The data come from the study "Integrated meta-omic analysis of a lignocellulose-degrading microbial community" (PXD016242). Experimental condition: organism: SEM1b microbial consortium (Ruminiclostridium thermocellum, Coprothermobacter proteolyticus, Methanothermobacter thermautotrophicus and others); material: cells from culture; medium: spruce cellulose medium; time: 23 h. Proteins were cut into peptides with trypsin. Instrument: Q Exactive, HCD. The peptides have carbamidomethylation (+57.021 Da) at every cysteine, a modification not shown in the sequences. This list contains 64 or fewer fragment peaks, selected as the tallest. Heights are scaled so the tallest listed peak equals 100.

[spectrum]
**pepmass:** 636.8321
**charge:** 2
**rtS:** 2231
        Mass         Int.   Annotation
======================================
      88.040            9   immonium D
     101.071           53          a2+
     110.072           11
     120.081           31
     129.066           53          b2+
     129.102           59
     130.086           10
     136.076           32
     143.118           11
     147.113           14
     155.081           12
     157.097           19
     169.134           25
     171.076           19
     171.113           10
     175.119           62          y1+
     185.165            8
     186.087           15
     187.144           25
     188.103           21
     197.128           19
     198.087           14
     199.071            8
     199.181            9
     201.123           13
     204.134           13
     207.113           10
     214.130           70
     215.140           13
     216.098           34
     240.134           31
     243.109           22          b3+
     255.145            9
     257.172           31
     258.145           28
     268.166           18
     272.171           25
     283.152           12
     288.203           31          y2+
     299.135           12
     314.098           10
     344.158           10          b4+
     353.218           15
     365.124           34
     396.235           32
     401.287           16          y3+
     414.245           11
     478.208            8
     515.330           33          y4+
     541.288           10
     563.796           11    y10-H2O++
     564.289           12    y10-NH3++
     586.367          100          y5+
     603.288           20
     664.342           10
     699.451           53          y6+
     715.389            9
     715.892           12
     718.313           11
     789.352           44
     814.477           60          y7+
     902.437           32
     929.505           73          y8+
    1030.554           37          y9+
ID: GANTDDIANILR
Conf.: 99%
Chemical formula: C52H89N17O20; Monoisotopic mass: 1271.6470 Da; Mass error: +2.1 ppm; Protein: Endolytic murein transglycosylase (mltG, A3DE61); Taxon: Acetivibrio thermocellus